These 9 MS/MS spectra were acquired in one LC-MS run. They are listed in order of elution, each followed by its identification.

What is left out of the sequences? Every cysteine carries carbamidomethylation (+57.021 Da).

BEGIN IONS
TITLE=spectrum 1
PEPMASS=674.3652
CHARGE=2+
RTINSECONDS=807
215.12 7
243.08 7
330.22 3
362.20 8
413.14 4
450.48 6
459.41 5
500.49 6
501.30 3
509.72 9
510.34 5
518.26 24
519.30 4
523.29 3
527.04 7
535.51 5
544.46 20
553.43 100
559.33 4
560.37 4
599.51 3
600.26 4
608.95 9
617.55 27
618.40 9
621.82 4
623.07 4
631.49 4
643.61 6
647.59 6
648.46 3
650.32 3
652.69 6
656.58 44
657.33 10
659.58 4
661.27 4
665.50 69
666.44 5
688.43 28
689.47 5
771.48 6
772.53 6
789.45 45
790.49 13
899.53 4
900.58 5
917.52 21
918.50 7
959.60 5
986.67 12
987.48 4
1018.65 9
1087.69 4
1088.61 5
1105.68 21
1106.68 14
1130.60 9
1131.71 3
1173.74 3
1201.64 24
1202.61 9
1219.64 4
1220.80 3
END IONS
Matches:
1. LESTQTAVRGSAK (99%)
Calculated mass: 1346.7154 Da
Residues the ladder does not order: L1-E2, A7-V8, G10-S11
Fragment matches: {"553.43": "y11 2+", "665.50": "precursor-H2O 2+", "789.45": "y8", "688.43": "y7", "617.55": "y6 or y12 2+", "518.26": "y5", "1201.64": "b12", "1105.68": "y11", "917.52": "y9", "544.46": "y11-H2O 2+", "1106.68": "y11 iso1", "790.49": "y8 iso1", "986.67": "b9", "1018.65": "y10", "509.72": "y10 2+", "1130.60": "b11", "1202.61": "b12 iso1", "608.95": "y12-H2O 2+", "362.20": "y4", "918.50": "y9 iso1", "215.12": "a2", "243.08": "b2", "771.48": "y8-H2O", "1088.61": "y11-NH3", "459.41": "y9 2+", "900.58": "y9-NH3", "689.47": "y7 iso1", "899.53": "y9-H2O", "559.33": "b5", "519.30": "y5 iso1", "1087.69": "y11-H2O", "413.14": "b4-H2O", "987.48": "b9 iso1", "1131.71": "b11 iso1", "330.22": "b3"}

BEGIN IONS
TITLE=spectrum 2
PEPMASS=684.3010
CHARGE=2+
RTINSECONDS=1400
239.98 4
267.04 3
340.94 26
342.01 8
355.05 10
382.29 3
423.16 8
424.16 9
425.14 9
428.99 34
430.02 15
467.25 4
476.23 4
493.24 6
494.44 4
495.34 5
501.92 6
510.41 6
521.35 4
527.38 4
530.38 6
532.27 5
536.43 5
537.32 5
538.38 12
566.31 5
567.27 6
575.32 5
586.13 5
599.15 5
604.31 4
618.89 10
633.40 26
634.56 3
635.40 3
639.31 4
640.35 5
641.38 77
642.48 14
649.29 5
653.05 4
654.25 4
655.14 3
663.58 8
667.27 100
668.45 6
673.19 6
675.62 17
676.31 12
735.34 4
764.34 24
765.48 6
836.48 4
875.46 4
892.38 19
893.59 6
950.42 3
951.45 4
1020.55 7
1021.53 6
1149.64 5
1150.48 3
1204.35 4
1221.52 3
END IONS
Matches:
1. MSEQQMTNEAAK (99%)
Calculated mass: 1366.5857 Da
Residues the ladder does not order: E9-A11
Fragment matches: {"633.40": "y6", "764.34": "y7", "892.38": "y8", "675.62": "precursor-H2O 2+", "618.89": "y11 2+", "1020.55": "y9", "765.48": "y7 iso1", "1021.53": "y9 iso1", "575.32": "y10 2+", "1149.64": "y10", "532.27": "y5", "586.13": "b5-H2O", "735.34": "b6", "836.48": "b7", "875.46": "y8-NH3", "604.31": "b5", "476.23": "b4", "1221.52": "b11", "634.56": "y6 iso1", "950.42": "b8"}

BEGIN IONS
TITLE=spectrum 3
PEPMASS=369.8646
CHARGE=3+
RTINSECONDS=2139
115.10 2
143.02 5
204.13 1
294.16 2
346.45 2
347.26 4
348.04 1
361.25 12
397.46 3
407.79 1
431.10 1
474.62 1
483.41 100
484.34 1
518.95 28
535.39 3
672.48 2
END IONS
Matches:
1. AAGDTLREFK (99%)
Calculated mass: 1106.5720 Da
Residues the ladder does not order: G3-D4, T5-E8, F9-K10
Fragment matches: {"483.41": "y8 2+", "518.95": "y9 2+", "143.02": "b2", "397.46": "y6 2+", "115.10": "a2", "294.16": "y2"}

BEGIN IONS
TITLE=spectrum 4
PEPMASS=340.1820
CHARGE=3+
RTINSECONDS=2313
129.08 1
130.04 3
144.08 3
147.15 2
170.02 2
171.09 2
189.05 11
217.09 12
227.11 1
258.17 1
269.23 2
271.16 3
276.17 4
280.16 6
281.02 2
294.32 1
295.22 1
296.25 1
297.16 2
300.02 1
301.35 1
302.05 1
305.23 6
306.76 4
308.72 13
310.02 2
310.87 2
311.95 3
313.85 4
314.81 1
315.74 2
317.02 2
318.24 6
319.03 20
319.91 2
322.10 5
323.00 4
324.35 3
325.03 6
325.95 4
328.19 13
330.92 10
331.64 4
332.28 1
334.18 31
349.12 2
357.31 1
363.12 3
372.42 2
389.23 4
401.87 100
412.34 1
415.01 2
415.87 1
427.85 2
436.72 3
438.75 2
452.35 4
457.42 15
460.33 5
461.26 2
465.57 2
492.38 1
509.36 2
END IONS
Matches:
1. DTWRALEK (99%)
Calculated mass: 1017.5243 Da
Residues the ladder does not order: E7-K8
Fragment matches: {"401.87": "y6 2+", "334.18": "precursor-H2O 3+", "308.72": "y5 2+", "217.09": "b2", "189.05": "a2", "280.16": "b4 2+", "460.33": "y4", "389.23": "y3", "276.17": "y2", "452.35": "y7 2+", "461.26": "y4 iso1"}

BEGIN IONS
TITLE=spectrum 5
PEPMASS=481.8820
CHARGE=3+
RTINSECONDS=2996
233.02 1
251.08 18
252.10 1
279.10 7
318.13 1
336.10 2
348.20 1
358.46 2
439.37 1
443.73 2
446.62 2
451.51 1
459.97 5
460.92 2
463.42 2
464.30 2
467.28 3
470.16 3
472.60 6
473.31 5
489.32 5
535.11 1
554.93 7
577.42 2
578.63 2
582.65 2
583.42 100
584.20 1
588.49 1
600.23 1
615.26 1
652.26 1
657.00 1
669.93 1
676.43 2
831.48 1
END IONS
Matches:
1. DYGMGSSRDWAAK (90%)
Calculated mass: 1442.6249 Da
Residues the ladder does not order: D1-Y2, G5-K13
Fragment matches: {"583.42": "y11 2+", "251.08": "a2", "554.93": "y10 2+", "279.10": "b2", "489.32": "y9 2+", "467.28": "b4"}

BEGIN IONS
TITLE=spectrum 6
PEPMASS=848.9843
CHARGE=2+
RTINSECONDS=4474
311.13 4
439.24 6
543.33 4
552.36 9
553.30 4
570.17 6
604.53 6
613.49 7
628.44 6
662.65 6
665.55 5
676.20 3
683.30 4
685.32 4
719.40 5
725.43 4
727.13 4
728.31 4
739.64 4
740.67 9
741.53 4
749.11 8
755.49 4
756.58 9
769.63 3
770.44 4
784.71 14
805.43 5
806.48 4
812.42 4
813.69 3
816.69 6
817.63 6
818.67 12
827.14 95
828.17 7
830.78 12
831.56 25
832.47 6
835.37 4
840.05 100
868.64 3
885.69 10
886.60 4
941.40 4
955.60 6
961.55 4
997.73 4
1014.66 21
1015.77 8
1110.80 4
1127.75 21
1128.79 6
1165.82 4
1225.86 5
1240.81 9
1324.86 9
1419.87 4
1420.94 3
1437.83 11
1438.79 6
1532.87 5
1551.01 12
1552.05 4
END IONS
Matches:
1. EAQQLIEEQRVLLK (99%)
Calculated mass: 1695.9519 Da
Residues the ladder does not order: R10-V11
Fragment matches: {"840.05": "precursor-H2O 2+", "1014.66": "y8", "1127.75": "y9", "784.71": "y13 2+", "1551.01": "b13", "1437.83": "b12", "885.69": "y7", "1240.81": "y10", "756.58": "y6", "552.36": "b5-H2O", "1324.86": "b11", "1015.77": "y8 iso1", "749.11": "y12 2+", "439.24": "b4-H2O", "1128.79": "y9 iso1", "1438.79": "b12 iso1", "628.44": "y5", "1532.87": "b13-H2O", "665.55": "b6-H2O", "1419.87": "b12-H2O", "812.42": "b7", "1552.05": "b13 iso1", "997.73": "y8-NH3", "739.64": "y6-NH3", "311.13": "b3-H2O", "683.30": "b6", "941.40": "b8", "886.60": "y7 iso1", "1110.80": "y9-NH3", "868.64": "y7-NH3"}

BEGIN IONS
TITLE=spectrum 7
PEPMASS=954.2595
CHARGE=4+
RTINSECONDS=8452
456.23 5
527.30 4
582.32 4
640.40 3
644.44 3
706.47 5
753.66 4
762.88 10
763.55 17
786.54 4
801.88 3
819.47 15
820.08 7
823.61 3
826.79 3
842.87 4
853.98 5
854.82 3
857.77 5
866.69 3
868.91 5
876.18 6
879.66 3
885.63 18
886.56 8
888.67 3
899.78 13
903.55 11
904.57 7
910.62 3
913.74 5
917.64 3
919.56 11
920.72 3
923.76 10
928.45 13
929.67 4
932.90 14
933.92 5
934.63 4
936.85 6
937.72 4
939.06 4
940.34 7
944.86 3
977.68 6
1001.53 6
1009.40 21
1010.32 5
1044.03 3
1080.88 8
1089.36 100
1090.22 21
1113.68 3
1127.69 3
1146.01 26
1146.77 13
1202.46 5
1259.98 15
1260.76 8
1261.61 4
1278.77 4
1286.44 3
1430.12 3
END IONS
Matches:
1. AVAIARGFVAPSGVDLICIPAFTDIQIDGEERTAIK (90%)
Calculated mass: 3813.0135 Da
Residues the ladder does not order: A1-R6, G7-F8, A10-V14, I19-D28, G29-K36
Fragment matches: {"1089.36": "y19 2+", "1146.01": "y20 2+", "1009.40": "y18 2+", "885.63": "b9", "1259.98": "y22 2+", "819.47": "b17 2+", "899.78": "b18 2+", "903.55": "y8", "762.88": "b16 2+", "886.56": "b9 iso1", "904.57": "y8 iso1", "1001.53": "y9-NH3", "1202.46": "y21 2+", "786.54": "b8", "582.32": "b6"}

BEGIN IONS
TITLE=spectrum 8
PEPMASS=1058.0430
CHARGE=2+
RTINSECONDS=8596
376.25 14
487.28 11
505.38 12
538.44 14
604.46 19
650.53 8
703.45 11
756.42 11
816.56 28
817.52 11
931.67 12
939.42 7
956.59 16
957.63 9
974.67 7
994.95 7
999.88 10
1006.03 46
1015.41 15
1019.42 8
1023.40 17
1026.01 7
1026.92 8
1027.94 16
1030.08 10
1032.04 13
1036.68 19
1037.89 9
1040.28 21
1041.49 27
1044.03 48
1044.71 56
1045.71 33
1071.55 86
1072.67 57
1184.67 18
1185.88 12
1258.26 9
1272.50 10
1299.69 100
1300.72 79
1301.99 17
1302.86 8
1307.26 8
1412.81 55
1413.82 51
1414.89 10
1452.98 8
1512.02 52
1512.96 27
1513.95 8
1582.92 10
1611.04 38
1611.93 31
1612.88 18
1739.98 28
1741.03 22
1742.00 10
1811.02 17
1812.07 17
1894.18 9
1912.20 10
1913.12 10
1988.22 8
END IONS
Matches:
1. [-17.0265]-QLPWREYDIDIVVEATGK (99%)
Calculated mass: 2114.0684 Da
Residues the ladder does not order: Q1-Y7, T16-K18
Fragment matches: {"1299.69": "b10", "1071.55": "b8", "1300.72": "b10 iso1", "1072.67": "b8 iso1", "1044.71": "y10", "1412.81": "b11", "1512.02": "b12", "1413.82": "b11 iso1", "1611.04": "b13", "1045.71": "y10 iso1", "1611.93": "b13 iso1", "1739.98": "b14", "816.56": "y8", "1512.96": "b12 iso1", "1741.03": "b14 iso1", "604.46": "y6", "1184.67": "b9", "1812.07": "b15 iso1", "1811.02": "b15", "956.59": "b7", "376.25": "y4", "505.38": "y5", "931.67": "y9", "487.28": "y5-H2O", "817.52": "y8 iso1", "703.45": "y7", "1582.92": "a13", "957.63": "b7 iso1", "650.53": "b10 2+", "939.42": "b7-NH3"}

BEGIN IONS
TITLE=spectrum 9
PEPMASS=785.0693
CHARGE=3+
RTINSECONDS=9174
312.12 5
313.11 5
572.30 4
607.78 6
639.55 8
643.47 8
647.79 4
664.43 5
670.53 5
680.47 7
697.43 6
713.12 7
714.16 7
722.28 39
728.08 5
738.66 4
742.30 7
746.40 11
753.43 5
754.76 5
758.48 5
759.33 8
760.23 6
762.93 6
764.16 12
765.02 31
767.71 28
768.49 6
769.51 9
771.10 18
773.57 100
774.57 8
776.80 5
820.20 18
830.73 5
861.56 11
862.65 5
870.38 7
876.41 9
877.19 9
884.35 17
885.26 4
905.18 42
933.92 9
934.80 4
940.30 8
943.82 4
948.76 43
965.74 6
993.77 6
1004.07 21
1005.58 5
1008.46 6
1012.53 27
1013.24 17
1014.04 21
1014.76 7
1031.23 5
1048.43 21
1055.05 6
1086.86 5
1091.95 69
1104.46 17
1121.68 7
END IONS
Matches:
1. [-17.0265]-QSAQFGIDVFRIFDSLNWVK (99%)
Calculated mass: 2352.1903 Da
Residues the ladder does not order: Q1-F5, D8-F10, R11-I12, S15-K20
Fragment matches: {"905.18": "y15 2+", "820.20": "y13 2+", "1104.46": "b19 2+ or y9-NH3", "746.40": "y6", "861.56": "y7", "876.41": "y14 2+", "639.55": "y10 2+", "1008.46": "y8", "862.65": "y7 iso1"}

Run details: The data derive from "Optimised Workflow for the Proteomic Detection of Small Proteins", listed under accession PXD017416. The sample is from Bacillus subtilis subsp. subtilis str. 168. Conditions of this sample: strain: 168 trp+; material: cells; extract: Lys-C digest; method: LTQ Orbitrap Elite, CID. Fragmentation = CID. Fragment masses are of low resolution, good to about 0.5 m/z.